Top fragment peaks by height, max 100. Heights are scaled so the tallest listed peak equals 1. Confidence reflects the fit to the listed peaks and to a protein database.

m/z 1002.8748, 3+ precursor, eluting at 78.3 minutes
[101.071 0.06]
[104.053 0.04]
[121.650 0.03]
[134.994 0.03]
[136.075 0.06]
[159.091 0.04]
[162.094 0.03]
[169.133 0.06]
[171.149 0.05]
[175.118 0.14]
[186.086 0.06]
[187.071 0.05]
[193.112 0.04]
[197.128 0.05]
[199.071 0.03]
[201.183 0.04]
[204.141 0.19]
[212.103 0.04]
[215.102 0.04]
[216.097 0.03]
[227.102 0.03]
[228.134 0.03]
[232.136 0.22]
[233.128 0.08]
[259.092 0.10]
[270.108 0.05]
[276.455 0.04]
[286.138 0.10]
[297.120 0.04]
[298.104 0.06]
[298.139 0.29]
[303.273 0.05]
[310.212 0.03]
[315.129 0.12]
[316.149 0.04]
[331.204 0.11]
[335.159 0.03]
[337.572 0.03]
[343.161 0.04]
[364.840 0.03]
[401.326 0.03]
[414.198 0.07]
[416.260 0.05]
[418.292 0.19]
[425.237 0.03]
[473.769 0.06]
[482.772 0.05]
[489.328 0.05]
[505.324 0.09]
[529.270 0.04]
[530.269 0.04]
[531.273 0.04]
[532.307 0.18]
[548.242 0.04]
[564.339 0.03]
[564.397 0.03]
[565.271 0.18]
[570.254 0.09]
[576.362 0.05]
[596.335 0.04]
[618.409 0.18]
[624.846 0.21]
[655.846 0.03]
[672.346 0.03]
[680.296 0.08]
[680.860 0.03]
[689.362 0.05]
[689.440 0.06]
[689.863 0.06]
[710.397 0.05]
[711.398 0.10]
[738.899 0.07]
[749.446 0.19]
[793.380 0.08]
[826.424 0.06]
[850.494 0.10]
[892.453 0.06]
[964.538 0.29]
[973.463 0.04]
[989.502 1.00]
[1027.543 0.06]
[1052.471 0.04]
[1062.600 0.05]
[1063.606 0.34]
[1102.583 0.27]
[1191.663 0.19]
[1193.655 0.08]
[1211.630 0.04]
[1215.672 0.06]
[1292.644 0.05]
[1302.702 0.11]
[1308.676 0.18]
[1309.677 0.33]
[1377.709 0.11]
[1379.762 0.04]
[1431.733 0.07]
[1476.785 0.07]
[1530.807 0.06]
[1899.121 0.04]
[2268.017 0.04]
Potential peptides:
  (itraq8)-LSLMTNVQGEVVESLLPVLDNFER, 0.99
PTMs: an iTRAQ 8-plex tag on the N-terminus
Chemical formula: C126[13C]7H220N33[15N]O42S
Calculated mass: 3005.6050 Da
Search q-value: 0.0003
Observed mass: 3005.603 Da
Residues the ladder does not order: G9-E10, N21-E23
Assigned peaks: Q immonium (101.071); M immonium (104.053); int PV-CO (169.133); y1 (175.118); int QG (186.086); int GE (187.071); int PV (197.128); int TN (216.097); int VQ (228.134); int GEV (286.138); int QGE-H2O (297.120); int VES-H2O (298.139); int LPV (310.212); int QGE (315.129); int VES (316.149); int LDN (343.161); int VQGE (414.198); b1 (418.292); int PVLD (425.237); b2 (505.324); y4-NH3 (548.242); y4 (565.271); b3 (618.409); y5 (680.296); b4 (749.446); y6 (793.380); b5 (850.494); y7 (892.453); b6 (964.538); y8 (989.502); b7 (1063.606); y9 (1102.583); b8 (1191.663); y10 (1215.672); y11 (1302.702); b10 (1377.709); y12 (1431.733); b11 (1476.785); y13 (1530.807)

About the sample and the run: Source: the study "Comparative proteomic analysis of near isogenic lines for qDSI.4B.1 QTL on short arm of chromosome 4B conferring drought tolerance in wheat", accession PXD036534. Material from Triticum aestivum was analysed. Conditions of this sample: strain: near-isogenic line pair qDSI.4B.1-8; material: flag leaf; time: 7 days after anthesis; fraction: 8. Enzymatic digestion was performed using trypsin. Tandem mass spectra were obtained on Q Exactive HF.